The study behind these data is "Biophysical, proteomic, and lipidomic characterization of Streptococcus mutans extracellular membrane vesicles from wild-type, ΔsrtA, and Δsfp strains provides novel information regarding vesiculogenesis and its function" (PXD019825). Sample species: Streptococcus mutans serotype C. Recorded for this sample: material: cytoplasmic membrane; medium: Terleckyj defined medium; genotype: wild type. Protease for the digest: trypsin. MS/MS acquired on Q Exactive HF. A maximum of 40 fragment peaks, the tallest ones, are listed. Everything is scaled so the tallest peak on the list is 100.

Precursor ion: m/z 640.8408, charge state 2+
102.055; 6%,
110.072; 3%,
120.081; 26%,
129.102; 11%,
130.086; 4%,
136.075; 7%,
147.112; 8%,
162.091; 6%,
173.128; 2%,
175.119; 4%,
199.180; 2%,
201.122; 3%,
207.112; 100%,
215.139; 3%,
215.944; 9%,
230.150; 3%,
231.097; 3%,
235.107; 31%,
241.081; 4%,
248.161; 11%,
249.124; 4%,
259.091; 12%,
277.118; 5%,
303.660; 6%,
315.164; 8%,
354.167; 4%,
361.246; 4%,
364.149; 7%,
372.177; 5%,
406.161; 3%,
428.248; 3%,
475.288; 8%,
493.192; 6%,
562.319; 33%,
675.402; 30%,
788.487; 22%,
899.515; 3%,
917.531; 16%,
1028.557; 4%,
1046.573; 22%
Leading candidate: SFEELLSNLTK - 0.99
Elemental formula: C57H93N13O20 | Explained intensity: 92% | Cleavages seen: 9 of 10 | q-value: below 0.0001 | Neutral mass: 1279.667 Da
Peak identities: y1 = 147.112; y2 = 248.161; y3 = 361.246; y4 = 475.288; y5 = 562.319; y6 = 675.402; y7 = 788.487; y8 = 917.531; y9 = 1046.573; b2 = 235.107; b3 = 364.149; b4 = 493.192; y1-H2O = 129.102; y1-NH3 = 130.086; y2-H2O = 230.150; y8-H2O = 899.515; y9-H2O = 1028.557; a2 = 207.112; int(LS-CO) = 173.128; int(LS) = 201.122; int(LT) = 215.139; int(EE-CO) = 231.097; int(EE-H2O) = 241.081; int(FE-CO) = 249.124; int(EE) = 259.091; int(FE) = 277.118; int(LSN) = 315.164; int(EEL-H2O) = 354.167; int(EEL) = 372.177; int(FEE) = 406.161; int(LLSN) = 428.248; immonium E = 102.055; immonium F = 120.081